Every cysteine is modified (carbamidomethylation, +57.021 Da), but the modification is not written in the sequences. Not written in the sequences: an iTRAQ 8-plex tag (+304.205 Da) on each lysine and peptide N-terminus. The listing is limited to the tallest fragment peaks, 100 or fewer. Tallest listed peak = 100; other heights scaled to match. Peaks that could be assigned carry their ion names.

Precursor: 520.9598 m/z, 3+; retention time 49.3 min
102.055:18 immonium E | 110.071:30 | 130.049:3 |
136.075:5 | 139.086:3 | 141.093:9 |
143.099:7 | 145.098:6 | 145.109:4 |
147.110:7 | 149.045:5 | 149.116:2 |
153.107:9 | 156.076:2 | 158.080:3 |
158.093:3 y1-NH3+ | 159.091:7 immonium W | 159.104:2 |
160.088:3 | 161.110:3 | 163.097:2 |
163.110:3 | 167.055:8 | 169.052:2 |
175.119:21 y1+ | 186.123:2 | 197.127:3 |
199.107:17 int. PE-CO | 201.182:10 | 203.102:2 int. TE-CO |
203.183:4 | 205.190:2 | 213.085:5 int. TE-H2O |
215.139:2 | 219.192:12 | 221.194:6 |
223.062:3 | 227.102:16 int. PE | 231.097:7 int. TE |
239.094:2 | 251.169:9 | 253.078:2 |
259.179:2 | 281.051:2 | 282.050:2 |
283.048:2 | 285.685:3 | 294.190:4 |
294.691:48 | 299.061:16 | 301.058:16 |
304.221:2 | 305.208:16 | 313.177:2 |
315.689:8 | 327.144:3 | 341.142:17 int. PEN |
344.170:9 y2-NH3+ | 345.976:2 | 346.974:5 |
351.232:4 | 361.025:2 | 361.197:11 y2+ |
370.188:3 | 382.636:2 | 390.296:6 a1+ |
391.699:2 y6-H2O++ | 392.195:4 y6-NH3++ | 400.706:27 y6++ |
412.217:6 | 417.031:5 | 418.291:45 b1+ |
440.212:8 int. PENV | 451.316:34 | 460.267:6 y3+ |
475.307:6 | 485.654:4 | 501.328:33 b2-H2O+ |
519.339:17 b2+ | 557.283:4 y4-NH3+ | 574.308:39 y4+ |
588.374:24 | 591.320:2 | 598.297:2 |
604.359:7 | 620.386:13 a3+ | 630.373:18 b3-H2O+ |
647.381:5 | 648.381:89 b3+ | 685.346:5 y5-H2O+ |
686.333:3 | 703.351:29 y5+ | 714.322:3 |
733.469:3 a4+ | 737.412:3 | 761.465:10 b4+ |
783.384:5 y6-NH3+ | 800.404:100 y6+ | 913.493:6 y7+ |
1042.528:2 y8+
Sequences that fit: {"LTELPENVWR": "almost certain"}
Modifications: only the fixed ones; Chemical formula: C64[13C]7H113N18[15N]O20; Error: -2.5 ppm; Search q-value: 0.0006; Source protein: Leucine rich repeat only protein 3 (A0A2R3SJZ5); Position in protein: 277-286; Measured neutral mass: 1559.858 Da; Residues whose order the peaks leave open: none

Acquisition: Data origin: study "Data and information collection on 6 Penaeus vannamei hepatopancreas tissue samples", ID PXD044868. organism=Penaeus vannamei. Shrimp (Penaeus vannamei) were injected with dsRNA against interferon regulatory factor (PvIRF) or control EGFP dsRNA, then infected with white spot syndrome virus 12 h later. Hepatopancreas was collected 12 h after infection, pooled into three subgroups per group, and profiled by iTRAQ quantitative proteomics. Sample conditions: material: hepatopancreas; treatment: white spot syndrome virus infection; time: 12 h post infection. Proteolysis: trypsin. MS/MS acquired on Q Exactive HF.